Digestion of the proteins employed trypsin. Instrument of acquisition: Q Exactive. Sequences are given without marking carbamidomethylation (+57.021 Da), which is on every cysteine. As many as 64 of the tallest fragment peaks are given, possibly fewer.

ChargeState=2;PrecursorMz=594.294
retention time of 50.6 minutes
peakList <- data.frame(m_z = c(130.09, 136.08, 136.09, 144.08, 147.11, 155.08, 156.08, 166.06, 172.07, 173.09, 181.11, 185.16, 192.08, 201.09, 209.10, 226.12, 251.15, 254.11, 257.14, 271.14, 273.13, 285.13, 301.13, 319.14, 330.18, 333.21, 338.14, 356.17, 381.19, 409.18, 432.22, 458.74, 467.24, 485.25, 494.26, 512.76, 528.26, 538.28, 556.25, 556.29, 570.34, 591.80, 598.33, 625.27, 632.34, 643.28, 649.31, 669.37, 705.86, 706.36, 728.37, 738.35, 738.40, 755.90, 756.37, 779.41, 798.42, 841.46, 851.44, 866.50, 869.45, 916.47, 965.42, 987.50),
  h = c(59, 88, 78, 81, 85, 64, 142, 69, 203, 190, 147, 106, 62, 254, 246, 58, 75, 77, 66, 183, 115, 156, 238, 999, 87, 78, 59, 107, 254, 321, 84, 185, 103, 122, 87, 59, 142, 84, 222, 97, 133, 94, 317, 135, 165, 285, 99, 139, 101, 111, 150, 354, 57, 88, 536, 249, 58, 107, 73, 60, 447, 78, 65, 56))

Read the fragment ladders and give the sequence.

The 2+ precursor ion, m/z 594.294, has neutral mass 1186.573 Da.

Here is the y series, read from the C-terminus and starting from water plus a proton (19.018):
y2 319.14: +300.12 = a gap that fits H + Y, or N + W (order open)
y3 432.22: +113.08 = L/I
y5 632.34: +200.12 = a gap that fits L/I + S, or T + V (order open)
y6 779.41: +147.07 = F
y7 916.47: +137.06 = H
y8 987.50: +71.03 = A
MH+ - last y ion: 200.08 = a gap that fits A + E (order open)

Start at 1.007 (a proton) and follow the b series from the N-terminus:
b2 201.09: +200.08 = a gap that fits A + E (order open)
b4 409.18: +208.09 = a gap that fits A + H (order open)
b5 556.25: +147.07 = F
b6 643.28: +87.03 = S
b7 756.37: +113.09 = L/I
b8 869.45: +113.08 = L/I
From the final b ion to the whole peptide (MH+ minus water): 300.12 = a gap that fits H + Y, or N + W (order open)

Result: [200.08 Da]AHFSLL[300.12 Da], incomplete where a mass is shown. L = Leu or Ile.

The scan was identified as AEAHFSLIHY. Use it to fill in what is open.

AE accounts for the 200.08 gap (calc. 200.080).
HY accounts for the 300.12 gap (calc. 300.122).
Whole peptide: calculated 1186.577 Da, measured 1186.573.

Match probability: 0.99
Peak annotations: 136.08 = immonium Y, 173.09 = a2, 181.11 = internal AH-CO, 201.09 = b2, 209.10 = internal AH, 251.15 = internal IH, 254.11 = b3-H2O, 257.14 = internal HF-CO, 285.13 = internal HF, 301.13 = y2-H2O, 319.14 = y2, 338.14 = internal EAH, 356.17 = internal AHF, 381.19 = a4, 409.18 = b4, 432.22 = y3, 458.74 = y7^2, 485.25 = y8-H2O^2, 494.26 = y8^2, 528.26 = a5, 556.25 = b5, 625.27 = b6-H2O, 632.34 = y5, 643.28 = b6, 728.37 = a7, 738.35 = b7-H2O, 756.37 = b7, 779.41 = y6, 841.46 = a8, 851.44 = b8-H2O, 869.45 = b8, 916.47 = y7, 987.50 = y8